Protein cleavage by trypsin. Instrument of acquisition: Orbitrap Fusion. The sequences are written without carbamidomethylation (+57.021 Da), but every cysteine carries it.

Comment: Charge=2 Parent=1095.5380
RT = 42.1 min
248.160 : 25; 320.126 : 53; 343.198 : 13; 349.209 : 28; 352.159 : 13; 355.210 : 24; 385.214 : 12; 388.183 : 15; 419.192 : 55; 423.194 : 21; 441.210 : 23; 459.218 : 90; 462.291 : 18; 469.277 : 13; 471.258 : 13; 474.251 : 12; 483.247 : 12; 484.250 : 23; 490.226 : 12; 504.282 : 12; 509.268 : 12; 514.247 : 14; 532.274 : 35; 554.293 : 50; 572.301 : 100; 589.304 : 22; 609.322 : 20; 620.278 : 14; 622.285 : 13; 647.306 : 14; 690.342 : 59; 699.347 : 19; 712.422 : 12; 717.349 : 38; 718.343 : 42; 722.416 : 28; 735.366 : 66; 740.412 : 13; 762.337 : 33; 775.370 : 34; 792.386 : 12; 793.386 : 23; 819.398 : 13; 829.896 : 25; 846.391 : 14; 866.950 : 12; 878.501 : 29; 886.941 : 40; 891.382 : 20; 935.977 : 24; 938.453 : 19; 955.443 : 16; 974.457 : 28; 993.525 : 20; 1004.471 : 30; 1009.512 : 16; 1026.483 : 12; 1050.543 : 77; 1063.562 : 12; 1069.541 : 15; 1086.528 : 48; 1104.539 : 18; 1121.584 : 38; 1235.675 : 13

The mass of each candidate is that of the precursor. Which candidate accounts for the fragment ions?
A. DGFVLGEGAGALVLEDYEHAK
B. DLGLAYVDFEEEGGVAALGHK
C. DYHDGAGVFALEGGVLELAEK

The answer is A, DGFVLGEGAGALVLEDYEHAK.

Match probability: 99%
Ions assigned: 355.210 (y3); 484.250 (y4); 647.306 (y5); 762.337 (y6); 891.382 (y7); 1004.471 (y8); 829.896 (y16++); 935.977 (y18++); 1009.512 (y19++); 320.126 (b3); 419.192 (b4); 532.274 (b5); 589.304 (b6); 718.343 (b7); 775.370 (b8); 846.391 (b9); 974.457 (b11); 699.347 (y13-H2O++); 792.386 (y15-H2O++); 1069.541 (b12-H2O); 504.282 (a5); 690.342 (a7); 1086.528 (precursor-H2O++)